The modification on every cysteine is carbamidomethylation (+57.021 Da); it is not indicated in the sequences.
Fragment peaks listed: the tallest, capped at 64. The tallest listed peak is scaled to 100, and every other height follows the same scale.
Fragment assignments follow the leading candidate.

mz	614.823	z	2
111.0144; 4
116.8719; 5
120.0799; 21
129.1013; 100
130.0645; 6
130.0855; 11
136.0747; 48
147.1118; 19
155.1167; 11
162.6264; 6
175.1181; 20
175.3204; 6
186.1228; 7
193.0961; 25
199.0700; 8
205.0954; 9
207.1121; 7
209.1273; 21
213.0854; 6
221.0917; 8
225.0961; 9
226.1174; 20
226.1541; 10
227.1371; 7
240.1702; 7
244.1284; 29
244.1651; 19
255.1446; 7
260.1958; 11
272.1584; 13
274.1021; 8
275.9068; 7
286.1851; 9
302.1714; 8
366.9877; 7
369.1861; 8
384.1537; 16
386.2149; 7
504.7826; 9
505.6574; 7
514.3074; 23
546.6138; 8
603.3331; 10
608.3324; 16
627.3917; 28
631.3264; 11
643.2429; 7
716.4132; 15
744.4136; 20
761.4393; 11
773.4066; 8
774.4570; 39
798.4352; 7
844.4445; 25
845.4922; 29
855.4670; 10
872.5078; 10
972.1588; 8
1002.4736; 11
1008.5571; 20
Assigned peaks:
* 175.1181 = y1 +R
* 386.2149 = y3 +NP
* 514.3074 = y4 +K
* 627.3917 = y5 +I
* 774.4570 = y6 +F
* 845.4922 = y7 +A
* 1008.5571 = y8 +Y
* 504.7826 = y8^2
* 221.0917 = b2 +GY
* 384.1537 = b3 +Y
* 255.1446 = y2-17
* 369.1861 = y3-17
* 193.0961 = a2
* 120.0799 = Imm-F
* 136.0747 = Imm-Y
Match: GYYAFIKNPR, probability 99%
Elemental formula: C59H85N15O14
Monoisotopic mass: 1227.6400 Da
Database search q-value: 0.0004
From protein: DNA polymerase I (polA, A5FJH6)
Location: 19-28
Organism: Flavobacterium johnsoniae
Precursor neutral mass: 1227.631 Da
Order taken from the database: G1-Y2, N8-P9

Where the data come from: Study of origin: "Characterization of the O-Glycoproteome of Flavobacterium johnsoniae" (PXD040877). Sample from Flavobacterium johnsoniae UW101. Sample conditions: strain: UW101; material: soluble fraction; extract: SDS-PAGE gel bands, trypsin digest. Digestion was done with trypsin. Run on Orbitrap Fusion Lumos.